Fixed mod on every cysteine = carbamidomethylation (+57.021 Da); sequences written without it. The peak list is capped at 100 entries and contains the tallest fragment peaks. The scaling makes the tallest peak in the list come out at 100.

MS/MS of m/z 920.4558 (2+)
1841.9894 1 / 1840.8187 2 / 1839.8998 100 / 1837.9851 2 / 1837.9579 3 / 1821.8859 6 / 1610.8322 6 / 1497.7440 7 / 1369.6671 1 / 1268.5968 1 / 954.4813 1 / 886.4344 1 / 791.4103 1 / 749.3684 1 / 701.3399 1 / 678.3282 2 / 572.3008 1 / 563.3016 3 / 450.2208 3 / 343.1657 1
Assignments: 450.22 y4 | 563.30 y5 | 678.33 y6 | 791.41 y7 | 954.48 y8 | 1268.60 y11 | 1369.67 y12 | 1497.74 y13 | 749.37 y13^2+ | 1610.83 y14 | 343.17 b3 | 572.30 b5 | 701.34 b6 | 886.43 b8 | 1839.90 prec
Candidates:
  NDIKTENAYLDISSEK (99%)
Modified residues: none
Theoretical neutral mass: 1838.8898 Da
Precursor mass error: +3.9 ppm
Explained intensity: 90%
Cleavages seen: 10 of 15
Observed mass: 1838.897 Da

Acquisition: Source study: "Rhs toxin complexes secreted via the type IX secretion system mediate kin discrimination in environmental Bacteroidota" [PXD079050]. Material from Chryseobacterium nematophagum was analysed. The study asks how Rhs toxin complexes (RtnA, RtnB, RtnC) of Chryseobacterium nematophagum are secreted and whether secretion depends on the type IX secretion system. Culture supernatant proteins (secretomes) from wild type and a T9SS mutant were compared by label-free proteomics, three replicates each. Experimental condition: material: culture supernatant (secreted proteins); time: overnight culture; extract: TCA precipitation. Proteolytic enzyme: trypsin. Mass spectrometer: timsTOF HT.